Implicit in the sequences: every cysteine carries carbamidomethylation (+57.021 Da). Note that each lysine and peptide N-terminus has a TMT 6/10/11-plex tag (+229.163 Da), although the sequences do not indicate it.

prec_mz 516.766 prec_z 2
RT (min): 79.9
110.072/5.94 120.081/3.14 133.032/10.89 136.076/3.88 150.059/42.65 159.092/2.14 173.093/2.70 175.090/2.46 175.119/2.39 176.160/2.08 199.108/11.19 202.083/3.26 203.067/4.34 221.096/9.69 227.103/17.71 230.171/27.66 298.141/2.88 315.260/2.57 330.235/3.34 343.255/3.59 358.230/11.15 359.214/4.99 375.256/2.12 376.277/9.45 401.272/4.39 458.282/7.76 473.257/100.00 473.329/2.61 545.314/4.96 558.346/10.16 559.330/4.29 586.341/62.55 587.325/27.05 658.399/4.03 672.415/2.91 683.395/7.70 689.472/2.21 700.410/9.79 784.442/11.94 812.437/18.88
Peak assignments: 150.059 -> y1 +M, 221.096 -> y2 +A, 358.230 -> b1 +Q, 473.257 -> b2 +D, 586.341 -> b3 +L, 683.395 -> b4 +P, 812.437 -> b5 +E, 330.235 -> a1, 558.346 -> a3, 784.442 -> a5, 199.108 -> PE-CO internal, 227.103 -> PE internal, 298.141 -> PEA internal, 230.171 -> intact tag
Candidates:
- QDLPEAM | high
PTMs: only the fixed ones | Elemental formula: C41[13C]4H74N9[15N]O15S | Monoisotopic mass: 1031.5160 Da | Intensity explained: 71% | Cleavages seen: 6 of 6 | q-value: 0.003 | Measured neutral mass: 1031.517 Da | Termini: one end was not made by the enzyme

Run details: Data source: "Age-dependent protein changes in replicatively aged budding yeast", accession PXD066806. The sample comes from Saccharomyces cerevisiae. Experimental condition: strain: BY4743 (diploid); material: isolated nuclei. Proteolysis: trypsin. The mass spectrometer used for acquisition was Q Exactive.